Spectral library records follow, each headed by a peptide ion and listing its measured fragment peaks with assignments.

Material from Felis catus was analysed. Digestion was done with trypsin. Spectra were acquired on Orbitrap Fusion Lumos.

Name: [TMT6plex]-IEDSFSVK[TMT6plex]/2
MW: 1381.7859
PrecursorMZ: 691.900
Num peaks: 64
110.071 175
175.118 133
178.239 46
212.102 213
229.129 42
230.169 653 intact tag
280.164 58
315.259 212 a1
343.253 290 b1
345.224 321
376.275 337 y1
380.690 76
416.155 40
438.172 61
444.301 40 a2
460.251 88
472.296 115 b2
474.294 122
475.343 96 y2
530.743 39
562.375 175 y3
587.323 475 b3
589.320 999
623.313 203
659.886 228
674.355 120 b4
682.892 129 precursor-H2O++
686.374 139
709.442 109 y4
760.371 172
772.421 167
793.425 66 a5
796.474 361 y5
800.415 906
816.332 48
821.422 110 b5
885.505 111
889.415 68
890.434 88
908.453 151 b6
911.502 120 y6
913.500 148
979.530 42 a7
989.509 81 b7-H2O
1003.454 82
1004.458 83
1007.522 105 b7
1013.575 39
1025.535 60
1040.544 264 y7
1043.457 45
1044.451 62
1060.477 390
1061.480 460
1153.628 126
1159.544 165
1160.549 233
1170.531 65
1207.653 46
1208.645 57
1210.649 58
1224.663 293
1225.664 426
1227.671 405
Match probability: 0.99